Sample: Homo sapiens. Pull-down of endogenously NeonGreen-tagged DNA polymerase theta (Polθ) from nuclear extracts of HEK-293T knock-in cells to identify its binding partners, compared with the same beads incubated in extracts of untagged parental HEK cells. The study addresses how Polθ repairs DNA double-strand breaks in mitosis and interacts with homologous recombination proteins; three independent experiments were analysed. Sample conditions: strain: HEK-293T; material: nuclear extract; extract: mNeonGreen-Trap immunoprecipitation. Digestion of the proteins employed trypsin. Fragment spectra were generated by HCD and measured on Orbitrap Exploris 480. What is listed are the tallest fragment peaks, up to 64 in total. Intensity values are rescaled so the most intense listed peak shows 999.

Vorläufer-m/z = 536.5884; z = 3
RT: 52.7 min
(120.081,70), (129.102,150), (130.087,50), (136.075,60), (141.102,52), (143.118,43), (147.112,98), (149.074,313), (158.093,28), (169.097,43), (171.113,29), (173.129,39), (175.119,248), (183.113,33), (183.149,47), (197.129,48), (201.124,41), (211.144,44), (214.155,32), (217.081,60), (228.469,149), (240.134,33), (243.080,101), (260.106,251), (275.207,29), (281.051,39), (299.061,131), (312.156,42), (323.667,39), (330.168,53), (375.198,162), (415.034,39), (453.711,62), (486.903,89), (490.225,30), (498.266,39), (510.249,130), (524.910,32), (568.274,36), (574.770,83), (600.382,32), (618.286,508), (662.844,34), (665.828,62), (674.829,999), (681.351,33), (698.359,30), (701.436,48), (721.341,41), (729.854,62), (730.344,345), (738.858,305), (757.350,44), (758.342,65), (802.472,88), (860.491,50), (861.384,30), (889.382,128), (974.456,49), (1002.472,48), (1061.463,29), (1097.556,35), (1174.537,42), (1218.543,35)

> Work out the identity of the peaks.
y1 +R (175.119); y3 +AE (375.198); y4 +D (490.225); y5++ +R (323.667); y7++ +ME (453.711); y8++ +I (510.249); y9++ +E (574.770); y10++ +S (618.286); y11++ +L (674.829); y12++ +Q (738.858); b2 +MQ (260.106); y1-NH3 (158.093); y6-NH3 (758.342); y7-NH3 (889.382); y8-NH3 (1002.472); y10-NH3 (1218.543); y11-H2O++ (665.828); y12-H2O++ (729.854); y12-NH3++ (730.344); b2-NH3 (243.080); int(LS-CO) (173.129); int(LS-H2O) (183.113); int(LS) (201.124); int(SE) (217.081); int(LSE-H2O) (312.156); int(LSE) (330.168)

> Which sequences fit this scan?
1. MQLSEIMERDAER | 0.99

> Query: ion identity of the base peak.
Identity of m/z 674.829: y11++ - the last 11 residues (LSEIMERDAER), charge 2+.

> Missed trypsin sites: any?
Yes; the enzyme missed 1, after R9.

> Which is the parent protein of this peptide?
Nucleolar protein 14 (NOP14, P78316), residues 817 to 829.